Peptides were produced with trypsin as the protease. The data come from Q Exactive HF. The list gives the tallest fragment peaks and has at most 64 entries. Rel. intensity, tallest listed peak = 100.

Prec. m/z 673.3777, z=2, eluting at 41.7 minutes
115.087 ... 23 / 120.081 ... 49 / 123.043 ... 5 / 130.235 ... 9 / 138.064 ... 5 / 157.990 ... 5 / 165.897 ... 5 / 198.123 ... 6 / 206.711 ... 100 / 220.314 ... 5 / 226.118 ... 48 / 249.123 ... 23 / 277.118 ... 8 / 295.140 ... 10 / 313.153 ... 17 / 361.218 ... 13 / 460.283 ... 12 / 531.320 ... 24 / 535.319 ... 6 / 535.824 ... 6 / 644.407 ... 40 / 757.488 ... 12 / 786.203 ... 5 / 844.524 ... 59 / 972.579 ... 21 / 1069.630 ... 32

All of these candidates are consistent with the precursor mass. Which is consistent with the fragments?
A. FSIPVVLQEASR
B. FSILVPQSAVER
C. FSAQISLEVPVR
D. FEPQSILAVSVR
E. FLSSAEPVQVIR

D - FEPQSILAVSVR.

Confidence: high
Fragment annotation: 361.218 (y3); 460.283 (y4); 531.320 (y5); 644.407 (y6); 757.488 (y7); 844.524 (y8); 972.579 (y9); 1069.630 (y10); 535.319 (y10 2+); 277.118 (b2); 249.123 (a2); 198.123 (internal PQ-CO); 226.118 (internal PQ); 120.081 (immonium F); 535.824 (y10 2+ M+1)